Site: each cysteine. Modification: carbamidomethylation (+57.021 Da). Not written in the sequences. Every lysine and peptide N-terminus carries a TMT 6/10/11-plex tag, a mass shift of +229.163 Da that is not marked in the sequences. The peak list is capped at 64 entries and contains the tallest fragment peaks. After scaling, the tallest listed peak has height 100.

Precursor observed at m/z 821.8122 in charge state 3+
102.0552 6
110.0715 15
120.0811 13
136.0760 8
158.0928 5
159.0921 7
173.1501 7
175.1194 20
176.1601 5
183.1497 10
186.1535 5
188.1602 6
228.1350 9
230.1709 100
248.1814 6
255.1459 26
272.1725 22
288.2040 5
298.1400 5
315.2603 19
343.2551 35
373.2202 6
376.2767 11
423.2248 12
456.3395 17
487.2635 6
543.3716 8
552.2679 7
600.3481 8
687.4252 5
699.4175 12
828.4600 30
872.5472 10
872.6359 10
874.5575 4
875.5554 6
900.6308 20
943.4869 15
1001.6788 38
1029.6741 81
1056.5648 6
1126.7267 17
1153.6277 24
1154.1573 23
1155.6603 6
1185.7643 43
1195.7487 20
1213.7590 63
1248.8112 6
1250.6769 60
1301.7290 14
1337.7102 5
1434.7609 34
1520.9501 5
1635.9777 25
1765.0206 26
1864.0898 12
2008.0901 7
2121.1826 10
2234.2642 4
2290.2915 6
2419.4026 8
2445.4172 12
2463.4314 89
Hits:
* LLSKEPSPPIDEVINTPR (prob. 99%)
Modifications: only the fixed ones
Chemical formula: C105[13C]8H189N25[15N]2O33
Mass error: -0.1 ppm
Bond coverage: 17 of 17
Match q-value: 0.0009
Protein: Importin subunit alpha-7 (KPNA6, O60684)
Protein positions: 107-124
Organism: Homo sapiens
Observed mass: 2462.415 Da
Order not fixed by the main ion series: none
Ions assigned:
102.06: imm. E
158.09: y1-NH3
175.12: y1
228.14: internal IN
230.17: intact tag
255.15: y2-NH3
272.17: y2
315.26: a1
343.26: b1
373.22: y3
423.22: internal PPID
456.34: b2
487.26: y4
543.37: b3
552.27: internal PPIDE
600.35: y5
687.43: internal LSKE
699.42: y6
828.46: y7
872.64: a4
900.63: b4
943.49: y8
1001.68: a5
1029.67: b5
1056.56: y9
1126.73: b6
1153.63: y10
1185.76: a7
1195.75: b7-H2O
1213.76: b7
1250.68: y11
1337.71: y12
1434.76: y13
1520.95: b10
1635.98: b11
1765.02: b12
1864.09: b13
2008.09: y16
2121.18: y17
2463.43: p

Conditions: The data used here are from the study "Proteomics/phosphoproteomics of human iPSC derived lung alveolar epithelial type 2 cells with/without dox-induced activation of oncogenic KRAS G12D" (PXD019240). The origin of the sample is Homo sapiens. The sample: strain: iPSC line with NKX2-1 GFP and SFTPC tdTomato reporters; material: iPSC-derived alveolar epithelial type 2 cells; genotype: doxycycline-inducible KRAS G12D in AAVS1; extract: whole proteome; tmt mix: doxycycline vs vehicle. Proteolysis was carried out with trypsin. Recorded on Q Exactive HF-X. Processing: isotope clusters collapsed and converted to charge 1; other peaks left as measured.